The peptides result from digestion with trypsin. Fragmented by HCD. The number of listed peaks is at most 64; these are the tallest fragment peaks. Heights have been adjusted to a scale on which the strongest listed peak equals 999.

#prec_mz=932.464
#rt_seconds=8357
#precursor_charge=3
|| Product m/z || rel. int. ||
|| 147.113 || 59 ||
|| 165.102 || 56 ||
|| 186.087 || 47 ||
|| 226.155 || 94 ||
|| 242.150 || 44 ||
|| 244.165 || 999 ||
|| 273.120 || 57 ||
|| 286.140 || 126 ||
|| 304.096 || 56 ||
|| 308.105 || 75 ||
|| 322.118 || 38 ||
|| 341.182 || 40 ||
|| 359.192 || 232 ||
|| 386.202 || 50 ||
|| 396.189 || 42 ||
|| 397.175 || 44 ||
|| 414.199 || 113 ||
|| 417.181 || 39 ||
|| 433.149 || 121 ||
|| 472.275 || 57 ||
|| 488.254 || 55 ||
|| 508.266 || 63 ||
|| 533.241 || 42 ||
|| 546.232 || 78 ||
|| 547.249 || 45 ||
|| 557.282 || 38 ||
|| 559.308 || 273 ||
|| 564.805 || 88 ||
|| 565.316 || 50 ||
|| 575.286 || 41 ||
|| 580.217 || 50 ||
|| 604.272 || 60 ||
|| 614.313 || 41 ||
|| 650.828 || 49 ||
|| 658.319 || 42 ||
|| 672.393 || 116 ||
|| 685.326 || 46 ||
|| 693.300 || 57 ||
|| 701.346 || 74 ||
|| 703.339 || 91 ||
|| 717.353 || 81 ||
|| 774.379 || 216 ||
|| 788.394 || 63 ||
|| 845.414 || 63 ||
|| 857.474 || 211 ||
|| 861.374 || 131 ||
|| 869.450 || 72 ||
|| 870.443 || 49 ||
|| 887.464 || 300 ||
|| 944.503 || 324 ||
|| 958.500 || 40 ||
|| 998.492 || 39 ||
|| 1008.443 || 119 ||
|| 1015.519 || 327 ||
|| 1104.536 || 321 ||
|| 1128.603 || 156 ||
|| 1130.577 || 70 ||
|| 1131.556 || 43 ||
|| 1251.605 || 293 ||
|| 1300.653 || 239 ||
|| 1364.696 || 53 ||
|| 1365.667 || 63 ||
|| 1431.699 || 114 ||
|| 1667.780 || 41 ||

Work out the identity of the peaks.
147.11 -> y1, 244.17 -> y2, 359.19 -> y3, 472.28 -> y4, 559.31 -> y5, 672.39 -> y6, 857.47 -> y8, 944.50 -> y9, 1104.54 -> y10, 1251.61 -> y11, 1364.70 -> y12, 1667.78 -> y15, 488.25 -> b5, 575.29 -> b6, 703.34 -> b7, 774.38 -> b8, 887.46 -> b9, 1015.52 -> b10, 1128.60 -> b11, 1300.65 -> b13, 1431.70 -> b14, 226.16 -> y2-H2O, 341.18 -> y3-H2O, 685.33 -> b7-H2O, 869.45 -> b9-H2O, 870.44 -> b9-NH3, 998.49 -> b10-NH3, 186.09 -> int. GQ, 242.15 -> int. IQ, 273.12 -> int. SGQ, 286.14 -> int. IGD, 304.10 -> int. GDM, 308.11 -> int. FC[Carbamidomethyl], 386.20 -> int. SGQI, 414.20 -> int. QIGD, 417.18 -> int. IGDM, 433.15 -> int. C[Carbamidomethyl]SGQ, 547.25 -> int. PYSQA

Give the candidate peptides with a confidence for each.
AVGPYSQAIQIGDMLFC[Carbamidomethyl]SGQISIDPK
Conf.: 0.99

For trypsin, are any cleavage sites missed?
None.

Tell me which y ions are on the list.
y1, y2, y3, y4, y5, y6, y8, y9, y10, y11, y12 and y15.

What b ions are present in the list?
b5, b6, b7, b8, b9, b10, b11, b13 and b14.